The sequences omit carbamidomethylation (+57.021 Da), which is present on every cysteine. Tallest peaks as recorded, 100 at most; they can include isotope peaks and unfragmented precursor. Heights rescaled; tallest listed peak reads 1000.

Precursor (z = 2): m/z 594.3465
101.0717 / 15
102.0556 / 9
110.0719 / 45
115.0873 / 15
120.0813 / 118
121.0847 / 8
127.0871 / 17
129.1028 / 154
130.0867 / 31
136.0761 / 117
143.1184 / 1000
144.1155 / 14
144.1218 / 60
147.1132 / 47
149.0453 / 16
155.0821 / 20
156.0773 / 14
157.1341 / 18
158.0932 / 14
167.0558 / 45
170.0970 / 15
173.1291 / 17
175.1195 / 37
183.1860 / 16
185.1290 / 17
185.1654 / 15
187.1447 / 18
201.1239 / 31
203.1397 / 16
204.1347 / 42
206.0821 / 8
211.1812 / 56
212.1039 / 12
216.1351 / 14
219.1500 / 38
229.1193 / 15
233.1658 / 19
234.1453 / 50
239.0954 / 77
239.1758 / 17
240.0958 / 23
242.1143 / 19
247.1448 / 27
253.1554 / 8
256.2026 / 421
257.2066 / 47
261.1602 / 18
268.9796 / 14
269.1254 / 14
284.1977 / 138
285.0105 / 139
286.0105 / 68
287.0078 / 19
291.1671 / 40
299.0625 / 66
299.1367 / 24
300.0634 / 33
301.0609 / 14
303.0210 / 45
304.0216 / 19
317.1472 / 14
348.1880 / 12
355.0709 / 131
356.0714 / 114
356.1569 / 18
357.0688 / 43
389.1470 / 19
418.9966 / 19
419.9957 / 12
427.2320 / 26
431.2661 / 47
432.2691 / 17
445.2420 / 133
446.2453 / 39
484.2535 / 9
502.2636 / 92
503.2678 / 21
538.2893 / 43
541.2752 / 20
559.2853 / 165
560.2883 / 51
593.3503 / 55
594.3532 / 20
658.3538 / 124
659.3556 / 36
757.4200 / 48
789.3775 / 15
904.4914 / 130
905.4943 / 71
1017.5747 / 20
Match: K[Acetyl]LFVREPEK
Est. probability: 0.65
Other contenders: [Acetyl]-KLFVREPEK (confidence 0.30)
The site of the modification is ambiguous.
Annotated peaks (best match): 102.0556 is imm E, 120.0813 is imm F, 121.0847 is imm F isotope, 129.1028 is y(1)-H2O, 130.0867 is y(1)-NH3, 143.1184 is a(1), 144.1218 is a(1) isotope, 147.1132 is y(1), 219.1500 is internal FV-CO, 233.1658 is internal LF-CO, 247.1448 is internal FV, 256.2026 is a(2), 257.2066 is a(2) isotope, 261.1602 is internal LF, 284.1977 is b(2), 431.2661 is b(3), 432.2691 is b(3) isotope, 658.3538 is y(5), 659.3556 is y(5) isotope, 757.4200 is y(6), 904.4914 is y(7), 905.4943 is y(7) isotope, 1017.5747 is y(8)

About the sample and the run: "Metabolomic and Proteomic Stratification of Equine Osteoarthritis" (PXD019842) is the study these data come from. Biological source: Equus caballus. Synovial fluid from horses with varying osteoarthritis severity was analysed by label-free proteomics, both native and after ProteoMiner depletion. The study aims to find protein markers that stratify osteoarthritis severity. Conditions of this sample: material: synovial fluid; extract: ProteoMiner depleted. Proteins were subjected to digestion with trypsin. Run on Q Exactive.